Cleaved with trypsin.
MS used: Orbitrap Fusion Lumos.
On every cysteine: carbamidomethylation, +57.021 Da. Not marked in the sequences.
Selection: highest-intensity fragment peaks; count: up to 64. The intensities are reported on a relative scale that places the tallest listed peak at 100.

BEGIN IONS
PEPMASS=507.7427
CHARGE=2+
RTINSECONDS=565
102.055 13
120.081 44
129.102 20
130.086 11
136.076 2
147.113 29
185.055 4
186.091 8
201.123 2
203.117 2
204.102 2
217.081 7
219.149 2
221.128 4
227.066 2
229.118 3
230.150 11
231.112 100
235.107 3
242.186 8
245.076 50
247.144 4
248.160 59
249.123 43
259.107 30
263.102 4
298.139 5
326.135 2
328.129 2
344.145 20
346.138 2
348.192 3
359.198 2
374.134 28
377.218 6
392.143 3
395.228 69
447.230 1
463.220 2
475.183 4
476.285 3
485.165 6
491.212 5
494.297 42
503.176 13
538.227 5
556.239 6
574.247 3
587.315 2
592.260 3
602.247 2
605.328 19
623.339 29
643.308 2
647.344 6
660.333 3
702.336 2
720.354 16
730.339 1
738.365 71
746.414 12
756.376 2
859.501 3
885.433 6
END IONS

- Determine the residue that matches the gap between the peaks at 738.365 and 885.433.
  Between the peaks lies a gap of 147.068, matching phenylalanine (F), for which the residue mass is 147.068.

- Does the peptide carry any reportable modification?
  No, none.

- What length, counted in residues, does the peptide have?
  8 amino acid residues.

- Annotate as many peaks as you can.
  147.11 → y1 +K
248.16 → y2 +T
395.23 → y3 +F
494.30 → y4 +V
623.34 → y5 +E
738.37 → y6 +D
885.43 → y7 +F
392.14 → b3 +EFD
129.10 → y1-H2O
130.09 → y1-NH3
230.15 → y2-H2O
377.22 → y3-H2O
476.29 → y4-H2O
605.33 → y5-H2O
720.35 → y6-H2O
259.11 → b2-H2O
374.13 → b3-H2O
503.18 → b4-H2O
602.25 → b5-H2O
102.06 → a1
249.12 → a2
201.12 → int(EV-CO)
217.08 → int(DE-CO)
219.15 → int(VF-CO)
227.07 → int(DE-H2O)
229.12 → int(EV)
235.11 → int(FD-CO)
245.08 → int(DE)
247.14 → int(VF)
263.10 → int(FD)
326.14 → int(DEV-H2O)
344.15 → int(DEV)
348.19 → int(VFT)
491.21 → int(FDEV)
120.08 → immonium F

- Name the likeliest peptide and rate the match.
  EFDEVFTK, near certain

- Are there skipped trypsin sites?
  Count: 0.

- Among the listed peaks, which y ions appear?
  y1, y2, y3, y4, y5, y6 and y7.

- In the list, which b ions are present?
  b3.

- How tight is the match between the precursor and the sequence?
  Error +0.3 ppm vs. calculated m/z 507.7426.